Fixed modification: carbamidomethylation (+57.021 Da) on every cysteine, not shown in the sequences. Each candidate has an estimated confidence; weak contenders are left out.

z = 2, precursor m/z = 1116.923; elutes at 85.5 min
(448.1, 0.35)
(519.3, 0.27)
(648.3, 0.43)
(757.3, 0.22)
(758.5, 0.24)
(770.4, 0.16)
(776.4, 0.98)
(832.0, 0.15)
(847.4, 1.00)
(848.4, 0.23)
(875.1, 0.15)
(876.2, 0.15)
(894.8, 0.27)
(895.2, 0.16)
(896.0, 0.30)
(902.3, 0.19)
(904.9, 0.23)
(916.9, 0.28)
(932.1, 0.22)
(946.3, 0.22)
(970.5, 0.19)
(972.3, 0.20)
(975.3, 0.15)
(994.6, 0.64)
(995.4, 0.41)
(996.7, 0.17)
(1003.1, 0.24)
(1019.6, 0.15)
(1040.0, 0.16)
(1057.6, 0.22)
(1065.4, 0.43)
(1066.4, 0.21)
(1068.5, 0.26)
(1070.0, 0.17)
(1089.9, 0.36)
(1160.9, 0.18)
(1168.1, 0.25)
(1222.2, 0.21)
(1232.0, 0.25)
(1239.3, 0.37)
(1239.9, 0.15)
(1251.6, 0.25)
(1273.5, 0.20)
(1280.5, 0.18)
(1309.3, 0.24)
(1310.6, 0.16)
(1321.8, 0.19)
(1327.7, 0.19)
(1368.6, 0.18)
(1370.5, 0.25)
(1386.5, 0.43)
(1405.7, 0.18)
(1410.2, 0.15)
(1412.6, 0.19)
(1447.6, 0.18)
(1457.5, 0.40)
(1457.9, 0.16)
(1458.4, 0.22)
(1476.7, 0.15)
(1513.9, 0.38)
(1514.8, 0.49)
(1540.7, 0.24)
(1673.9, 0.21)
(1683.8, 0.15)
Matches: {"DQSNCGCCWAFAGAEAASDR": "high, 99%"}
Modified residues: only the fixed ones
Calculated mass: 2231.8419 Da
Intensity explained: 38%
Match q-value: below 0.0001
Protein: Peptidase C1A papain C-terminal domain-containing protein (AB1Y20_006250, A0AB34J3G5)
Position in protein: 107-126
Interpreted peaks: 448.1 (y4+), 519.3 (y5+ +A), 648.3 (y6+ +E), 776.4 (y8+ +GA), 847.4 (y9+ +A), 994.6 (y10+ +F), 1065.4 (y11+ +A), 1251.6 (y12+ +W), 894.8 (y16++), 1168.1 (b9+), 1239.3 (b10+ +A), 1386.5 (b11+ +F), 1457.5 (b12+ +A), 848.4 (y9+ iso1), 1066.4 (y11+ iso1)

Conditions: The sample was taken from Prymnesium parvum. Sample details: strain: 12B1; material: lyophilized cell pellet; extract: tryptic peptides (urea/SDS lysate). Proteolysis was carried out with trypsin. The peptide ions were fragmented by CID; the mass spectrometer was Orbitrap Fusion. Fragments were measured at unit resolution, so match them within 0.5 m/z.